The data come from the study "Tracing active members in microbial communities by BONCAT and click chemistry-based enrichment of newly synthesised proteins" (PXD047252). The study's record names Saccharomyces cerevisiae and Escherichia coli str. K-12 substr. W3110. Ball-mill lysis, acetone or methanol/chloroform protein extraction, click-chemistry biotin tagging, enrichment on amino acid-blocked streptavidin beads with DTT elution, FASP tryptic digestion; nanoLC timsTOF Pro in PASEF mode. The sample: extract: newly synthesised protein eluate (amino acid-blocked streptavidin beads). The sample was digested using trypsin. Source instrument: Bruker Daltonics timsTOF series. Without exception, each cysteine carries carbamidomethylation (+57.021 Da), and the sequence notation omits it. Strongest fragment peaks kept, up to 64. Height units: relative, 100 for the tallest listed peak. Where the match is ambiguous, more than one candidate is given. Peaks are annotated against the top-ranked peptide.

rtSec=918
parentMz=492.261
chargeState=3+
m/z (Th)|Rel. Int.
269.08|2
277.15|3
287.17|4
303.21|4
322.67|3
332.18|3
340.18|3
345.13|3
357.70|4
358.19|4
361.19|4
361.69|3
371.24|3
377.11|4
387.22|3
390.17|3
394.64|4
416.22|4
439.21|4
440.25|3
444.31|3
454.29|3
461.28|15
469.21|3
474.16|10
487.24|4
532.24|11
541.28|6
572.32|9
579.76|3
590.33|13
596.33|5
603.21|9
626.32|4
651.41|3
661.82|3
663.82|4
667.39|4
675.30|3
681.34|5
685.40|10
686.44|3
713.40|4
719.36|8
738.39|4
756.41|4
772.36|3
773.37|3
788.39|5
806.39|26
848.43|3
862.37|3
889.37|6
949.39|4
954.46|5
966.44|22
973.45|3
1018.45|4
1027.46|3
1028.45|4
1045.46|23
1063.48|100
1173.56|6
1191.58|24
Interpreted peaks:
303.21,y2 +KR
461.28,y4 +GT
590.33,y5 +E
719.36,y6 +E
806.39,y7 +S
1063.48,y9 +PC
532.24,y9²⁺
1191.58,y10 +K
681.34,y12²⁺ +GI
756.41,b7
572.32,y5-H2O
788.39,y7-H2O
949.39,y8-NH3
1045.46,y9-H2O
1173.56,y10-H2O
738.39,b7-H2O
287.17,int(GTK)
377.11,int(CSE)
474.16,int(PCSE)
603.21,int(PCSEE)
Best match: IGIKPCSEEGTKR
Estimated confidence: confident
Matched intensity: 62%; Bonds covered: 8 of 12; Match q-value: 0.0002; Taxon: Escherichia coli; Observed mass: 1473.761 Da; Termini: one end was not made by the enzyme